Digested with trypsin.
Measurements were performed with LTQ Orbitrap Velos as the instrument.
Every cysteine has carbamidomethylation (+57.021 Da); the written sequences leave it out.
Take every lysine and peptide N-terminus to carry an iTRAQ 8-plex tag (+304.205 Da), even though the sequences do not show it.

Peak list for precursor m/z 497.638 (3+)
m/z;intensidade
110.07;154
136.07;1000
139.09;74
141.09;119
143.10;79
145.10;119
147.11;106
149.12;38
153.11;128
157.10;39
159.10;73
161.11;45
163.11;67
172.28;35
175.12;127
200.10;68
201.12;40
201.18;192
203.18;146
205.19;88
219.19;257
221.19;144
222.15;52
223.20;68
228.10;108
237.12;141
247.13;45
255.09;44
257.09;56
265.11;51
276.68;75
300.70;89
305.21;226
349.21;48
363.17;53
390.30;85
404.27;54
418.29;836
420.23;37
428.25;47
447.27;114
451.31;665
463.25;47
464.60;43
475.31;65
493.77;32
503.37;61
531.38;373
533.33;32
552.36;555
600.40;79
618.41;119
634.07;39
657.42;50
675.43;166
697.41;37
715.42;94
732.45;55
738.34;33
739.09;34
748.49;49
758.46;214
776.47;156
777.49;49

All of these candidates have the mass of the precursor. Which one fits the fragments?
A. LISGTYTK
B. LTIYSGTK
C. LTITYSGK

LISGTYTK (A).

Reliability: 0.99
Fragment ions:
| m/z | ion |
|---|---|
| 136.07 | imm. Y |
| 201.12 | int IS |
| 237.12 | int TY-CO |
| 265.11 | int TY |
| 276.68 | y2²⁺ |
| 305.21 | intact tag |
| 349.21 | y3-H2O²⁺ |
| 390.30 | a1 |
| 418.29 | b1 |
| 451.31 | y1 |
| 531.38 | b2 |
| 552.36 | y2 |
| 600.40 | b3-H2O |
| 618.41 | b3 |
| 657.42 | b4-H2O |
| 675.43 | b4 |
| 697.41 | y3-H2O |
| 715.42 | y3 |
| 758.46 | b5-H2O |
| 776.47 | b5 |